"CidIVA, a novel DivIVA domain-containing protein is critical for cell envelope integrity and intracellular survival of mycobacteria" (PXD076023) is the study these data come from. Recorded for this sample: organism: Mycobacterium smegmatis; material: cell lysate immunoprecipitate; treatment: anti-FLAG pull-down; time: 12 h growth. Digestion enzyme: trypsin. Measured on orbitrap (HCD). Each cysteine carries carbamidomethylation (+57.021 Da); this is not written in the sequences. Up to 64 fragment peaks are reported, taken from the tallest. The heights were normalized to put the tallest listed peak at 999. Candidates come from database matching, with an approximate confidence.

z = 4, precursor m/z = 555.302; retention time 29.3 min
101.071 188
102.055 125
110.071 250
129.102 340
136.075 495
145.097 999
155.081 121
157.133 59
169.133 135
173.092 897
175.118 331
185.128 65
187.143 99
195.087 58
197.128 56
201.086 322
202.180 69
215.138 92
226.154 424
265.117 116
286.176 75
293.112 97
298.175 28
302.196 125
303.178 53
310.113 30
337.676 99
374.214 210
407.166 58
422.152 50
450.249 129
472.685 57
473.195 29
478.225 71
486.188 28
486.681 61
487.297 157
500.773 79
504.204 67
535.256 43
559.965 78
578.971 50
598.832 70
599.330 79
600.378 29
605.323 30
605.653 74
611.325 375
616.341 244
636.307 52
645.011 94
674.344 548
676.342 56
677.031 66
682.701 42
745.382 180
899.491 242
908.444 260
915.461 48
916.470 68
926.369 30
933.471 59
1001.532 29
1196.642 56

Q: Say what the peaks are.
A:
175.12: y1 +R
478.23: y4 +TSD
674.34: y6 +PV
337.68: y6++
899.49: y8 +PK
450.25: y8++
500.77: y9++ +T
598.83: y11++ +PV
559.97: y15+++
578.97: y16+++ +G
611.33: y17+++ +P
645.01: y18+++ +T
682.70: y19+++ +L
173.09: b2 +TA
286.18: b3 +L
155.08: b2-H2O
145.10: a2
157.13: internal AL-CO
169.13: internal PV-CO
185.13: internal AL
187.14: internal LT-CO
195.09: internal GH
197.13: internal PV
215.14: internal LT
226.15: internal PK
298.18: internal TPV
310.11: internal GHD
407.17: internal PGHD
636.31: internal PGHDKT
110.07: Imm-H
599.33: y11++ isotope

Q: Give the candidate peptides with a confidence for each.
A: {"TALTPGHDKTPVTPKPVTSDR": "secure, 99%"}

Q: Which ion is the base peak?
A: m/z 145.097 represents a2, namely the first 2 residues (TA), charge 1+, minus CO.

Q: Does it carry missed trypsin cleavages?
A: 1, on the C-terminal side of K9.